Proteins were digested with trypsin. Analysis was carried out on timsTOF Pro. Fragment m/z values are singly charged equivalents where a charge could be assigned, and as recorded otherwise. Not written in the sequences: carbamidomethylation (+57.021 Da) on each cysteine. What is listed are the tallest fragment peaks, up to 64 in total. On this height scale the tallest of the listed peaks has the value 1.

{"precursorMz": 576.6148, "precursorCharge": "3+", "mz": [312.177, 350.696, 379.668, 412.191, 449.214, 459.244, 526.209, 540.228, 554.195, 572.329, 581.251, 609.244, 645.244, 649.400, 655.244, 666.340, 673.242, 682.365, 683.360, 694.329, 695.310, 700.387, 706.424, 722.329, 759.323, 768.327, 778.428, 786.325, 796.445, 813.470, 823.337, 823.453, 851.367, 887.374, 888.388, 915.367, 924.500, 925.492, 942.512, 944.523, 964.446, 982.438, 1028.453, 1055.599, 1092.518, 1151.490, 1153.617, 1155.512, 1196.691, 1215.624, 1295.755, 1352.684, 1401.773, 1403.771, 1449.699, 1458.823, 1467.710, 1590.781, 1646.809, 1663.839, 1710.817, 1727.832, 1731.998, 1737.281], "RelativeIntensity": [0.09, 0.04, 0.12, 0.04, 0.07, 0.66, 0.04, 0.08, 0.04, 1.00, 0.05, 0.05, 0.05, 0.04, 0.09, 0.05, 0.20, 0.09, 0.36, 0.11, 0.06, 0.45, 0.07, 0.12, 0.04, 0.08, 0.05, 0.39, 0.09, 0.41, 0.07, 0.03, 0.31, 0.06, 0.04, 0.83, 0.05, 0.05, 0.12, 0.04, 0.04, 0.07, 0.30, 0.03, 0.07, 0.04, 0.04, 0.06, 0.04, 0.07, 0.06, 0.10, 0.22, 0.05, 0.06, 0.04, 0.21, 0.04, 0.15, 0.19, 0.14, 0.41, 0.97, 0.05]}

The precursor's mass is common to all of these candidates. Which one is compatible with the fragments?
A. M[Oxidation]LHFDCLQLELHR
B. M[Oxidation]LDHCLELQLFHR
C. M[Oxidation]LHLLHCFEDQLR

Candidate B: M[Oxidation]LDHCLELQLFHR. Matched b and y ions by option: 2 for A, 15 for B and 1 for C.

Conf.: high
What each peak is:
572.329	y4
915.367	b7
459.244	y3
700.387	y5
813.470	y6
1727.832	p
786.325	b6
683.360	y5-NH3
851.367	b7-CH4SO
1028.453	b8
1467.710	y11
673.242	b5
942.512	y7
722.329	b6-CH4SO
1352.684	y10
312.177	y2
796.445	y6-NH3
449.214	b4-CH4SO
1092.518	b9-CH4SO
1215.624	y9
887.374	a7
1449.699	y11-H2O
925.492	y7-NH3
924.500	y7-H2O
645.244	a5
609.244	b5-CH4SO
350.696	y5^2
526.209	LDHC internal
964.446	b8-CH4SO
1055.599	y8